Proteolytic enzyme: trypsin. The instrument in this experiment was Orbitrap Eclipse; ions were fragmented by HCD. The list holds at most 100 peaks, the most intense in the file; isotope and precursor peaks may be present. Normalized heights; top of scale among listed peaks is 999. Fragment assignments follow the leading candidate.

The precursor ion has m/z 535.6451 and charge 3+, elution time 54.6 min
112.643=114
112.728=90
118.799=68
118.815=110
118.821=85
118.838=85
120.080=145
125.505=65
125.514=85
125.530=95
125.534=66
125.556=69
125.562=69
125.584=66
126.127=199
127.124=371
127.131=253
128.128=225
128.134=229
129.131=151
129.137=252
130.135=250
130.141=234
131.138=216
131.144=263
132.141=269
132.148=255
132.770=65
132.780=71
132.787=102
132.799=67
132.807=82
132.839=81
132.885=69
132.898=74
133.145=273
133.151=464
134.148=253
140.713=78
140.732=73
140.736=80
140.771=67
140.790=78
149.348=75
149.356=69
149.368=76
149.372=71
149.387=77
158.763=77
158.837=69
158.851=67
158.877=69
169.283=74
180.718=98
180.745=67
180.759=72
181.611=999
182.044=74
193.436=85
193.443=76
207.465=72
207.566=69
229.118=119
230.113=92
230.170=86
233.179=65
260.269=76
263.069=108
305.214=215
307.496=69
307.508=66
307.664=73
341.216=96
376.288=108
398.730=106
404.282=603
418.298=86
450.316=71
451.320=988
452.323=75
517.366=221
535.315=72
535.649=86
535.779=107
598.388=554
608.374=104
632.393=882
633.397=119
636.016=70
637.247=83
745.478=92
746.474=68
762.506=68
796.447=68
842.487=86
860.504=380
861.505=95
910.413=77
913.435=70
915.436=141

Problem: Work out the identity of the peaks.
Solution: 120.08 F immonium, 126.13 reporter ion, 127.12 reporter ion, 127.13 reporter ion, 128.13 reporter ion, 128.13 reporter ion, 129.13 reporter ion, 129.14 reporter ion, 130.14 reporter ion, 130.14 reporter ion, 131.14 reporter ion, 131.14 reporter ion, 132.14 reporter ion, 132.15 reporter ion, 133.15 reporter ion, 133.15 reporter ion, 134.15 reporter ion, 305.21 intact tag, 376.29 a1, 404.28 b1, 451.32 y1, 452.32 y1 iso1, 517.37 b2, 535.65 p+++, 598.39 y2, 632.39 b3, 633.40 b3 iso1, 745.48 b4, 796.45 y4-CH4SO, 842.49 b5-H2O, 860.50 b5, 861.51 b5 iso1

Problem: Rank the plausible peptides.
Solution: (tmtpro)-VIDLDM(ox)FK(tmtpro) (99%)